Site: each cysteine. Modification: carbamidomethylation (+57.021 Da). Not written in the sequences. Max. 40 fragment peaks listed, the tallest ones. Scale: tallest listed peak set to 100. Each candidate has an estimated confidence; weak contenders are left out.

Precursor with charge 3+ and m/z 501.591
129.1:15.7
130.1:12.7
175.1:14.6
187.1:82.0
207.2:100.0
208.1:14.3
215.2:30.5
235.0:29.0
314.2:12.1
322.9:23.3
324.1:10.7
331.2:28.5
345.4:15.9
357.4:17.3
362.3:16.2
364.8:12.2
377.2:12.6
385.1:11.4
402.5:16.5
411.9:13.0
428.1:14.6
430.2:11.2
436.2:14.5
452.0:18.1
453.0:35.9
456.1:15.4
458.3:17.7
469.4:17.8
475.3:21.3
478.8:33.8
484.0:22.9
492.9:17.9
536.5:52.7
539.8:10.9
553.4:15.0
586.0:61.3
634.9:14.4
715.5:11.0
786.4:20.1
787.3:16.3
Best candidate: DTRPQTDDVLNTK
Probability correct: 99%
Monoisotopic mass: 1501.7372 Da
Cleavages seen: 5 of 12
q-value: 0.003
Organism: Saccharomyces cerevisiae
Neutral mass: 1501.751 Da
Annotated peaks: 129.1 y1-H2O | 187.1 b3 2+ | 345.4 y6 2+ | 362.3 y3 | 453.0 y8 2+ | 458.3 y4-NH3 | 475.3 y4

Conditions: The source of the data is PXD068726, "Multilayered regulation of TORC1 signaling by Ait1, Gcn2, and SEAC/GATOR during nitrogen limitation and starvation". The analysed material came from Saccharomyces cerevisiae. The proteins underwent trypsin digestion. Mass spectrometer used: Orbitrap Fusion Lumos. Low-resolution MS/MS; allow 0.5 m/z on fragment masses.